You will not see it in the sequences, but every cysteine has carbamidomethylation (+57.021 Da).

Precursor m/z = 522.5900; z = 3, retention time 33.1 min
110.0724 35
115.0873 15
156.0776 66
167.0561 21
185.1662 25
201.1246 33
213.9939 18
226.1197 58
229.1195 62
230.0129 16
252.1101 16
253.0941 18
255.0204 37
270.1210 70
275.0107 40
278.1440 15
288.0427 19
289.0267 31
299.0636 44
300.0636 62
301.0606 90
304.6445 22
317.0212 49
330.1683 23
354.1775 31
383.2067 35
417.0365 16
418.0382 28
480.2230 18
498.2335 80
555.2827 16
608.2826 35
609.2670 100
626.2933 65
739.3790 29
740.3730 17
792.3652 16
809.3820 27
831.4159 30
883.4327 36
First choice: IDTPQQGSIQDINH (prob. 90%)
Mods: none
Protein's organism: Homo sapiens
Order not shown by the fragments: I1-D2, P4-Q5, G7-S8
Interpreted peaks:
110.0724 35 immonium H
115.0873 15 ?
156.0776 66 y1
167.0561 21 ?
185.1662 25 ?
201.1246 33 a2
213.9939 18 ?
226.1197 58 int. PQ
229.1195 62 b2
230.0129 16 ?
252.1101 16 y2-H2O
253.0941 18 y2-NH3
255.0204 37 ?
270.1210 70 y2
275.0107 40 ?
278.1440 15 ?
288.0427 19 ?
289.0267 31 ?
299.0636 44 ?
300.0636 62 ?
301.0606 90 ?
304.6445 22 y5-H2O++
317.0212 49 ?
330.1683 23 b3
354.1775 31 int. PQQ
383.2067 35 y3
417.0365 16 ?
418.0382 28 ?
480.2230 18 y4-H2O
498.2335 80 y4
555.2827 16 b5
608.2826 35 y5-H2O
609.2670 100 y5-NH3
626.2933 65 y5
739.3790 29 y6
740.3730 17 ?
792.3652 16 ?
809.3820 27 b8-H2O
831.4159 30 ?
883.4327 36 y8

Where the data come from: The sample analysed here came from Homo sapiens. Fragmentation mode: HCD.